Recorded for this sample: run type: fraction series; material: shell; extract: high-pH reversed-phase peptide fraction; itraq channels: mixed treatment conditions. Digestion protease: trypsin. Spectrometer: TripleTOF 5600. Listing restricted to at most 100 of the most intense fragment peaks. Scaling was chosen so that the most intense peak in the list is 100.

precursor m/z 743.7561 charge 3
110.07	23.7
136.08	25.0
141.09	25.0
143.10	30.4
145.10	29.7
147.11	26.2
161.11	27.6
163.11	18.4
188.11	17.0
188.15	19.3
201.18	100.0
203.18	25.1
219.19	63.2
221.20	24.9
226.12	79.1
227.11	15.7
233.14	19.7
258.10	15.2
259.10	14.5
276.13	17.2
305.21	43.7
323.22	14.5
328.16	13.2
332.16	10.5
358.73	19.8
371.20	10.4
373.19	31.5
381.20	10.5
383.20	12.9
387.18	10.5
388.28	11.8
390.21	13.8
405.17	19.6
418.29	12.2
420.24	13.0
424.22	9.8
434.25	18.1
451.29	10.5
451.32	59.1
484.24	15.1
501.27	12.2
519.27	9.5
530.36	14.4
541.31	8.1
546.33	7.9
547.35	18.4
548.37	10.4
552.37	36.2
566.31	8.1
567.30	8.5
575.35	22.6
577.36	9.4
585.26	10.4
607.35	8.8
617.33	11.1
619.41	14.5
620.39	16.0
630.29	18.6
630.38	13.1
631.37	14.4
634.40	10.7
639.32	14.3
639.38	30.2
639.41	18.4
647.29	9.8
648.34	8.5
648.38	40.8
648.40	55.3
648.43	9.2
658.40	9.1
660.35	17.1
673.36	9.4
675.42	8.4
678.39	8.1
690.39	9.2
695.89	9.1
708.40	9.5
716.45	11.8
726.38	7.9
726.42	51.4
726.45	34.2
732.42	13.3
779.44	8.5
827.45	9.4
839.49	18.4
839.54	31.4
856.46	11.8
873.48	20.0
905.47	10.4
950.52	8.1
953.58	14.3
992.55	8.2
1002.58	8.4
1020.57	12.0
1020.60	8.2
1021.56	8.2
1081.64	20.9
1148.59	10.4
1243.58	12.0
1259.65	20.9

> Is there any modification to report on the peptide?
Yes, list an iTRAQ 8-plex tag on K3 and an iTRAQ 8-plex tag on K14.

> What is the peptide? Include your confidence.
TNK[+304.2054]PQFQEIISSTK[+304.2054]
Estimated probability: 99%

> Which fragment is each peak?
a2 (188.11), intact tag (305.21), y1 (451.32), y2 (552.37), b7-NH3 2+ (566.31), b3-H2O (630.38), b3-NH3 (631.37), y3 (639.41), b3 (648.40), b9 2+ (695.89), y4 (726.42), b6-H2O (1002.58), b6 (1020.57), y7 (1081.64), b8-H2O (1259.65)

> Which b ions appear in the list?
b3, b6 and b9.

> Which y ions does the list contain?
y1, y2, y3, y4 and y7.

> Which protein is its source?
ATP synthase subunit alpha, chloroplastic (atpA, A0A191UJ70), residues 467 to 480; number of other genes with the same peptide: 2.